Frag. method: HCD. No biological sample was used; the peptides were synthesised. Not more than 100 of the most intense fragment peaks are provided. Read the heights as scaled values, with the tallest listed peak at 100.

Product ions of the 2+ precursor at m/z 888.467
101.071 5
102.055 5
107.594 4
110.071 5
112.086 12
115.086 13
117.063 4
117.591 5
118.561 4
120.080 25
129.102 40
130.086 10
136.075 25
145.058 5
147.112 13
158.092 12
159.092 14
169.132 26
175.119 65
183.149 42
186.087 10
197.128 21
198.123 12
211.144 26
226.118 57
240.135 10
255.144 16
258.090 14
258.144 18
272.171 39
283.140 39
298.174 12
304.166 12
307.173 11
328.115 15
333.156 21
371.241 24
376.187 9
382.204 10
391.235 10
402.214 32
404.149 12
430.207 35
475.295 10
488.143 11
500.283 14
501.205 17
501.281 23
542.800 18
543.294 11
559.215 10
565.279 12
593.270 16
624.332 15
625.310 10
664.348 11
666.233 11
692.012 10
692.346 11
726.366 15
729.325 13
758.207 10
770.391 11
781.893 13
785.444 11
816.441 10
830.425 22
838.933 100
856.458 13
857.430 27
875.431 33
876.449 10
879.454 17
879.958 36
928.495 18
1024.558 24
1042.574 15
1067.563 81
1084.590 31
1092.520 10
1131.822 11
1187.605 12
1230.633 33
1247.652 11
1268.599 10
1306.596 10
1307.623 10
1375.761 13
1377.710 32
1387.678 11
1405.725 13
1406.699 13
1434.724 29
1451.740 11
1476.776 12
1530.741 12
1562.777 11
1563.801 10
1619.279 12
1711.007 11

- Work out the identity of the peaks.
  Imm-Q = 101.071, Imm-E = 102.055, Imm-R-NH3 = 112.086, Imm-F = 120.080, Imm-Y = 136.075, y1-NH3 = 158.092, a2 = 169.132, y1 = 175.119, internal PI-CO = 183.149, internal QG = 186.087, b2 = 197.128, internal PQ-CO = 198.123, internal PI = 211.144, internal PQ = 226.118, y2-NH3 = 255.144, y2 = 272.171, internal PQG = 283.140, internal PIS = 298.174, b3-H2O = 307.173, internal QGF = 333.156, y3 = 371.241, b4 = 382.204, internal PQGF = 430.207, y4 = 500.283, y9 2+ = 542.800, internal PQGFY = 593.270, y10 2+ = 624.332, a6 = 664.348, b6 = 692.346, y12 2+ = 726.366, y6-NH3 = 770.391, y13-NH3 2+ = 781.893, y14-NH3 2+ = 830.425, y14 2+ = 838.933, y7-H2O = 856.458, y7-NH3 = 857.430, precursor-H2O 2+ = 879.454, precursor-NH3 2+ = 879.958, y9-NH3 = 1067.563, y9 = 1084.590, y10-NH3 = 1230.633, y10 = 1247.652, y11-NH3 = 1377.710, b12-H2O = 1387.678, y12-NH3 = 1434.724, y12 = 1451.740, y13-NH3 = 1562.777

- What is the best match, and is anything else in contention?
  VPQGFYPISMREVPR, 99%